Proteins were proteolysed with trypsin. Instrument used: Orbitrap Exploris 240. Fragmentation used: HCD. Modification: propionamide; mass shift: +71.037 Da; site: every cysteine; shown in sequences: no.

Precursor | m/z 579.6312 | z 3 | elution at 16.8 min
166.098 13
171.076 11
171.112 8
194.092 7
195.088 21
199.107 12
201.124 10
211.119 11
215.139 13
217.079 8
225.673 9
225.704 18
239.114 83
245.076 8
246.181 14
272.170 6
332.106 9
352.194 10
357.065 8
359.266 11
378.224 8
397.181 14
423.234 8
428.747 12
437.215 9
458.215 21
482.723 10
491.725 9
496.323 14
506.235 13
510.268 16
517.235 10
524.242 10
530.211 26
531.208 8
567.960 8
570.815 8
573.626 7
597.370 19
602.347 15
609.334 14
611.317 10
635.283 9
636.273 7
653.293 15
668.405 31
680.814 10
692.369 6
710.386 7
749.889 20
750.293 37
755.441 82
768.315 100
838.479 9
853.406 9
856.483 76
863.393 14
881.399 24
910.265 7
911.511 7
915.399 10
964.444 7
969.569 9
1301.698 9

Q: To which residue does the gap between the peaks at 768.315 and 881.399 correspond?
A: Gap of 113.084 observed, consistent with residue mass 113.084 for leucine or isoleucine (L/I).

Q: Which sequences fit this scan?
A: HTPTSEDLTSATHIVK - confident

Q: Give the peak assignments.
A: {"171.112": "int TP-CO", "199.107": "int TP", "211.119": "a2", "215.139": "int LT", "239.114": "b2", "245.076": "int ED", "246.181": "y2", "332.106": "int SED", "359.266": "y3", "378.224": "y7²⁺", "397.181": "int SATH", "423.234": "int ATHI", "428.747": "y8²⁺", "437.215": "b4", "482.723": "b9-H2O²⁺", "491.725": "b9²⁺", "496.323": "y4", "506.235": "b5-H2O", "524.242": "b5", "530.211": "int PTSED", "573.626": "precursor-H2O³⁺", "597.370": "y5", "635.283": "b6-H2O", "653.293": "b6", "668.405": "y6", "680.814": "b13-H2O²⁺", "749.889": "y14²⁺", "755.441": "y7", "768.315": "b7", "838.479": "y8-H2O", "853.406": "a8", "856.483": "y8", "863.393": "b8-H2O", "881.399": "b8", "964.444": "b9-H2O", "969.569": "y9"}

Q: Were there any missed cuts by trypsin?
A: There are none.

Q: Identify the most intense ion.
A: The annotation at m/z 768.315 is b7, which stands for the first 7 residues (HTPTSED), charge 1+.

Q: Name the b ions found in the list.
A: b2, b4, b5, b6, b7, b8 and b9.

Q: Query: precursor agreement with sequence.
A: The calculated m/z equals 579.6320; accordingly, the error equals -1.3 ppm.